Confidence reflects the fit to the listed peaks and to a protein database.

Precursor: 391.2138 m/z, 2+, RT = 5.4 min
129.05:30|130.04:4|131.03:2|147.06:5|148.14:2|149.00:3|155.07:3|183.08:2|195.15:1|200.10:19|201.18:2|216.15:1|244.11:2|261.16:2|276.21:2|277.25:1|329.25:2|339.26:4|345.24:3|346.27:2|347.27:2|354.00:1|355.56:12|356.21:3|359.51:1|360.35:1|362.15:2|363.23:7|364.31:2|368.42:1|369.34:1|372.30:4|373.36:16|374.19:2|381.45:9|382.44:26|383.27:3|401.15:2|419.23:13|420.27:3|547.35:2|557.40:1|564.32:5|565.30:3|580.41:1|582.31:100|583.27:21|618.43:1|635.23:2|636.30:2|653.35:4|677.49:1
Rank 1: AKYGTNK
ID confidence: confident, 99%
Mods: none | Elemental formula: C34H56N10O11 | Theoretical neutral mass: 780.4130 Da | Share of listed intensity explained: 71% | Bond coverage: 5 of 6 | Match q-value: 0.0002 | From protein: Magnesium-transporting ATPase, P-type 1 (mgtA, Q180M0) | Precursor neutral mass: 780.413 Da
Fragment matches:
129.05:30 = y1-H2O|130.04:4 = ?|131.03:2 = ?|147.06:5 = y1|148.14:2 = ?|149.00:3 = ?|155.07:3 = ?|183.08:2 = b2-NH3|195.15:1 = ?|200.10:19 = b2|201.18:2 = ?|216.15:1 = ?|244.11:2 = ?|261.16:2 = ?|276.21:2 = ?|277.25:1 = ?|329.25:2 = ?|339.26:4 = ?|345.24:3 = ?|346.27:2 = ?|347.27:2 = ?|354.00:1 = ?|355.56:12 = y6++|356.21:3 = ?|359.51:1 = ?|360.35:1 = ?|362.15:2 = ?|363.23:7 = b3|364.31:2 = b3 isotope|368.42:1 = ?|369.34:1 = ?|372.30:4 = ?|373.36:16 = ?|374.19:2 = ?|381.45:9 = ?|382.44:26 = p-H2O++|383.27:3 = ?|401.15:2 = ?|419.23:13 = y4|420.27:3 = b4|547.35:2 = ?|557.40:1 = ?|564.32:5 = y5-H2O|565.30:3 = ?|580.41:1 = ?|582.31:100 = y5|583.27:21 = y5 isotope|618.43:1 = ?|635.23:2 = ?|636.30:2 = ?|653.35:4 = ?|677.49:1 = ?

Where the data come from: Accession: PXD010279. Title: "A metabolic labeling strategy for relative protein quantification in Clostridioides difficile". The specimen is from Clostridioides difficile 630. Sample details: strain: 630Δerm; material: cells; extract: cytosolic protein fraction; medium: brain heart infusion (BHI) complex medium; time: late exponential phase; internal standard: 15N-labelled cells grown on 15N-CDCM. Protein cleavage by trypsin. The instrument in this experiment was LTQ Orbitrap Velos; ions were fragmented by CID. MS2 resolution: low (0.5 m/z tolerance).